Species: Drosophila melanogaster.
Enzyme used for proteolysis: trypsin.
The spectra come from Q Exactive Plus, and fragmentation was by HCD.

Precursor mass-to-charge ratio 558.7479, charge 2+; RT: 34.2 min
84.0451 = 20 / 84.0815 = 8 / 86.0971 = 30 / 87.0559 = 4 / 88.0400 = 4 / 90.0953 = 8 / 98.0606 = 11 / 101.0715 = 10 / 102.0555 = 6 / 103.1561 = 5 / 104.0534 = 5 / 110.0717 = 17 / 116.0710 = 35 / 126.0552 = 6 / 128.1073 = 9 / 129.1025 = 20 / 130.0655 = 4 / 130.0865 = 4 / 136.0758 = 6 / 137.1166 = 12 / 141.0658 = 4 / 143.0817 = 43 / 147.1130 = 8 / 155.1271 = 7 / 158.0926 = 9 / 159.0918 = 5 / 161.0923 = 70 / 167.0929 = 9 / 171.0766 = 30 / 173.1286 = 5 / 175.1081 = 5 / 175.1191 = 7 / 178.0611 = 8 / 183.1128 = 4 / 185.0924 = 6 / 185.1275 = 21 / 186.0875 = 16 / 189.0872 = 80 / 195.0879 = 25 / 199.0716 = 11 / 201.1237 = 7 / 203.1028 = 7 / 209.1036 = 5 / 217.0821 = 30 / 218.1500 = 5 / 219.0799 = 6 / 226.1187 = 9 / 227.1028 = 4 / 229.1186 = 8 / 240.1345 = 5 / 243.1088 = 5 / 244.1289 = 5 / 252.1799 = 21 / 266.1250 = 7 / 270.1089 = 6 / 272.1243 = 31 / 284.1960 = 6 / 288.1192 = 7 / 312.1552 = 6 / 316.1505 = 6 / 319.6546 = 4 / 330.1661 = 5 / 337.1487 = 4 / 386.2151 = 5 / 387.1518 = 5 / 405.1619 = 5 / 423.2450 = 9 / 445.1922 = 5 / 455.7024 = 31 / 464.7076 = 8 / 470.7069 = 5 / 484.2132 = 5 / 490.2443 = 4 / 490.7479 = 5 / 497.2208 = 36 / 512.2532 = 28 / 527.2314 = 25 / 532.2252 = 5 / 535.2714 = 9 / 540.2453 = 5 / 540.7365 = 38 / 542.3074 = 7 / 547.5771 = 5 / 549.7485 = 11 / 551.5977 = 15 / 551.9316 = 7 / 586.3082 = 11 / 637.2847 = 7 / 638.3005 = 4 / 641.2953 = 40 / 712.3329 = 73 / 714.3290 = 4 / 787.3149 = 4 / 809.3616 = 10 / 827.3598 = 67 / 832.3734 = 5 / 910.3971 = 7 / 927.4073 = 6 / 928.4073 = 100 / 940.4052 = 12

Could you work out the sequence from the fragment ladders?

With m/z 558.7479 and charge 2+, the precursor has a neutral mass of 1115.481 Da.

y series, read from the C-terminus, beginning at water plus a proton (19.018):
y1 185.1275: +166.1097 = R(+10.01)
y2 284.1960: +99.0685 = V
y3 512.2532: +228.0572 = C(+125.05)
y4 641.2953: +129.0421 = E
y5 712.3329: +71.0376 = A
y6 827.3598: +115.0269 = D
y7 928.4073: +101.0475 = T
Interval from the last y ion to the full peptide (MH+): 188.08 = possibly G + M, or S + T

b ions read from the N-terminal end; the starting point is a proton (1.007):
b2 189.0872: +188.0799 = possibly G + M, or S + T
b4 405.1619: +216.0747 = possibly D + T, or E + S

The steps fix [188.0799]TDAEC[Nethylmaleimide]VR[Label:13C(6)15N(4)], where a mass stands for residues that they leave open.

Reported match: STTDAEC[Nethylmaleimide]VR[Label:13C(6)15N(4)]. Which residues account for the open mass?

188.0799 Da is ST, whose residues add up to 188.080.
The peptide's calculated mass is 1115.479 Da.

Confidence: 0.99
Peak annotations:
84.0451,imm(E-18)
88.0400,imm(D)
102.0555,imm(E)
161.0923,a(2)
171.0766,b(2)-18
175.1081,int TT-28
185.0924,int TT-18
185.1275,y(1)
189.0872,b(2)
199.0716,int TD-18
203.1028,int TT
217.0821,int TD
270.1089,int TDA-18
272.1243,b(3)-18
284.1960,y(2)
288.1192,int TDA
387.1518,b(4)-18
405.1619,b(4)
455.7024,y(7)-18^2
464.7076,y(7)^2
512.2532,y(3)
641.2953,y(4)
712.3329,y(5)
827.3598,y(6)
910.3971,y(7)-18
928.4073,y(7)